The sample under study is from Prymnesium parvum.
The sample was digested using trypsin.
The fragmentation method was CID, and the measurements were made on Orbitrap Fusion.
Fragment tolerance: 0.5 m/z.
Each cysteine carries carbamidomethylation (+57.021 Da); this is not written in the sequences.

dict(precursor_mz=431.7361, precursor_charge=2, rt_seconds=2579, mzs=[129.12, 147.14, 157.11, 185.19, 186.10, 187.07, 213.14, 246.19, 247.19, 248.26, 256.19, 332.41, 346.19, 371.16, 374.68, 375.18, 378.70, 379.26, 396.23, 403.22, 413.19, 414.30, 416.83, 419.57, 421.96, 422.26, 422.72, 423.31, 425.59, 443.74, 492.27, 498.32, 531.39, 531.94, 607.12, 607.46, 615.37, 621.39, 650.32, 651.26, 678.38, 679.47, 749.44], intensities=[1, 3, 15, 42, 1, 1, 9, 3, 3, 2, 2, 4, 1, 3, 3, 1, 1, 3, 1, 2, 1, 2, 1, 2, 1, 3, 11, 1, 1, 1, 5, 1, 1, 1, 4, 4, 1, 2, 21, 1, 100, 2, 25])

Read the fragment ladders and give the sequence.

The precursor at m/z 431.7361, charge 2+, has a neutral mass of 861.458 Da.

With water plus a proton (19.018) as the starting point, the y ladder from the C-terminus reads:
y1 147.14: +128.12 = K/Q
y3 379.26: +232.12 = perhaps M + T (order unknown)
y4 492.27: +113.01 = L/I
y5 607.46: +115.19 = D
y6 678.38: +70.92 = A
y7 749.44: +71.06 = A
Step from the last y ion to MH+: 113.02 = L/I

b ladder as read from the N-terminus, with a proton (1.007) as the base:
b2 185.19: +184.18 = perhaps A + L/I, or P + S (order unknown)
b3 256.19: +71.00 = A
b4 371.16: +114.97 = D

Reading, N- to C-terminus: LAADL{232.12}(K/Q) (unresolved stretches are given as masses). Leu and Ile weigh the same, so both are written L.

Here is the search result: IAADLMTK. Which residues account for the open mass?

MT weighs 232.088, for the gap of 232.12.
Total: 861.463 Da calculated, 861.458 Da from the precursor.

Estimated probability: 99%
Ion assignments: 147.14 (y1), 157.11 (a2), 185.19 (b2), 256.19 (b3), 371.16 (b4), 379.26 (y3), 422.72 (parent-H2O^2), 492.27 (y4), 607.46 (y5), 678.38 (y6), 679.47 (y6 isotope), 749.44 (y7)